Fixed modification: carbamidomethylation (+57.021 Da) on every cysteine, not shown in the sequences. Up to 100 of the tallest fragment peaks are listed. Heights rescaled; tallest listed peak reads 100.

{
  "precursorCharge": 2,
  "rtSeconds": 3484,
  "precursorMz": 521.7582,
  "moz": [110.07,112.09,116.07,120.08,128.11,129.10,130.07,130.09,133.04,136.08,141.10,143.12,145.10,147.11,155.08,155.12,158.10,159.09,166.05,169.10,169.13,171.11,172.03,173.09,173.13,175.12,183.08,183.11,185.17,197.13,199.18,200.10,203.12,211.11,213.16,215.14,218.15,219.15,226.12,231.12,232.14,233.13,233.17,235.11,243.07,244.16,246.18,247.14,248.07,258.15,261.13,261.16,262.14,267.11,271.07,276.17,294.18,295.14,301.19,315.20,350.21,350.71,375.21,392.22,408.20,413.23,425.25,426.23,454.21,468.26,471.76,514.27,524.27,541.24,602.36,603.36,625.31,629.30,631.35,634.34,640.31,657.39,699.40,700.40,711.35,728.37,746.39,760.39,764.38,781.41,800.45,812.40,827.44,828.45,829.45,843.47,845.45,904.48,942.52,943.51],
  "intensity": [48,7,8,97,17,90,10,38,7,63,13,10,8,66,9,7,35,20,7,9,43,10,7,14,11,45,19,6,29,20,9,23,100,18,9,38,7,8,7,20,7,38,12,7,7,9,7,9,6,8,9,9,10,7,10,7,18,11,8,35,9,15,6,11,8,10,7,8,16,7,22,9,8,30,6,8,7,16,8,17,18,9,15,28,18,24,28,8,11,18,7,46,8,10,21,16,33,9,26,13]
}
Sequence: MVTAVSCFK, almost certain, 99%
Mods: only the fixed ones; Chemical formula: C45H75N11O13S2; Monoisotopic mass: 1041.4987 Da; Error: +3.0 ppm; Bonds covered: 7 of 8; Protein: Probable methylcrotonoyl-CoA carboxylase beta chain, mitochondrial (101744540, A0A8R1WF65); Species: Bombyx mori
Peak labels:
ion	m/z
a2	203.12
F immonium	120.08
y1-18	129.10
y1	147.11
y7	812.40
y1-17	130.09
y4	541.24
b2	231.12
y6	711.35
y5	640.31
y2	294.18
y3	454.21
int AVS	258.15
y2-18	276.17
C(cam) immonium	133.04
Probable co-eluting peptide: AQWTLQPAK (2+, m/z 521.79): b2 200.10, y2 218.15, y3 315.20, y6 657.39, b6 728.37, y7 843.47

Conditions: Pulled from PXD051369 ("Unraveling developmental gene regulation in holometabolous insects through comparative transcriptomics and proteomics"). The sample was obtained from Bombyx mori. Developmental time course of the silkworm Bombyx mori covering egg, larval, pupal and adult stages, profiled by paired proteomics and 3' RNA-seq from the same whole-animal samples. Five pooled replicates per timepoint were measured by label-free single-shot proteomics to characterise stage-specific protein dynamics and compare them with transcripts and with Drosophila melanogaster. The digestion used trypsin. The mass spectrometer used was Orbitrap Exploris 480, with HCD as the fragmentation method.